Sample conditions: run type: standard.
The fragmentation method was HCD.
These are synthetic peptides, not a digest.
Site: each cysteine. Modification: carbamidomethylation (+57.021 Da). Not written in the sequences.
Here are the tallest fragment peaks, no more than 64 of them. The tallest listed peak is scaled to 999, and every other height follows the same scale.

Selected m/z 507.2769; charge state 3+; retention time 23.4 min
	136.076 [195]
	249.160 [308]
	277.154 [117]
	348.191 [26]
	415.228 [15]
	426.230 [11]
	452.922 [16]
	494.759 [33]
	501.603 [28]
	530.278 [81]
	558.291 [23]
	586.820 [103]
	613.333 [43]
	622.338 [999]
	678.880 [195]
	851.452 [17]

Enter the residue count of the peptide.
Residues: 12.

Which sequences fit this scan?
YLAIAHHRFYTK
Estimated probability: 99%

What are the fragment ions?
136.076 is Y immonium | 249.160 is a2 | 277.154 is b2 | 348.191 is b3 | 415.228 is y10+++ | 426.230 is y6++ | 452.922 is y11+++ | 494.759 is y7++ | 501.603 is precursor-NH3+++ | 530.278 is y8++ | 558.291 is y4 | 586.820 is y9++ | 613.333 is y10-H2O++ | 622.338 is y10++ | 678.880 is y11++ | 851.452 is y6